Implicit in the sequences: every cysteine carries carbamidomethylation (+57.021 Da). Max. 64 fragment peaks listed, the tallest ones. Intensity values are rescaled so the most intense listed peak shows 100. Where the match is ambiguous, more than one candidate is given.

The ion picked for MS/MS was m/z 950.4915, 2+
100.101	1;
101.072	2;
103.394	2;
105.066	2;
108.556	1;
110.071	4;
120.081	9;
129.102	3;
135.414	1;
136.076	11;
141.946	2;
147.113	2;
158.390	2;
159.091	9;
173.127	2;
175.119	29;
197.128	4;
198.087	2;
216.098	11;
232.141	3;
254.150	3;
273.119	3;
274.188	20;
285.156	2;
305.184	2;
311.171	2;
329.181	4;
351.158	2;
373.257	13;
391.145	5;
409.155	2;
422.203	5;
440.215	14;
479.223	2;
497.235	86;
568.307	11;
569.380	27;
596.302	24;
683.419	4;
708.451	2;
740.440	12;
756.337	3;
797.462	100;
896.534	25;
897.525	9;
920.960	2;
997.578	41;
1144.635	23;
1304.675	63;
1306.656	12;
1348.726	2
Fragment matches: y1 (175.119) | y2 (274.188) | y3 (373.257) | y5 (569.380) | y6 (683.419) | y7 (740.440) | y8 (797.462) | y9 (896.534) | y10 (997.578) | y11 (1144.635) | y12 (1304.675) | b4 (440.215) | b5 (497.235) | b6 (596.302) | b7 (756.337) | b4-18 (422.203) | b5-18 (479.223) | a2 (197.128) | a6 (568.307) | int(SQ-18) (198.087) | int(SQ) (216.098) | int(SQG) (273.119) | int(QGV) (285.156) | int(NPV) (311.171) | int(ISQ) (329.181) | int(CFT-18) (391.145) | int(CFT) (409.155) | Q immonium (101.072) | F immonium (120.081)
Likeliest peptide: (-17.03)-QISQGVCFTVGGNPVVVR - near certain, 99%
Modified residues: cyclisation to pyroglutamate on the N-terminus; Chemical formula: C83H134N24O25S; Precursor mass error: +0.6 ppm; Intensity explained: 88%; Backbone bonds with an ion: 13 of 17; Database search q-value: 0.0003; Source protein: 3-methylcrotonyl-CoA carboxylase, putative (Tb08.10K10.840, Q57YQ4); Location: 503-520; Protein's organism: Trypanosoma brucei; Precursor neutral mass: 1898.968 Da

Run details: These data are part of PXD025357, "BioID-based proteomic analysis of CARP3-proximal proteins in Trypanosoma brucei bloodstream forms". Species: Trypanosoma brucei. Enzyme used for proteolysis: trypsin. For these measurements the instrument was Q Exactive. Where isotope peaks gave a fragment's charge, it was converted to its singly charged m/z.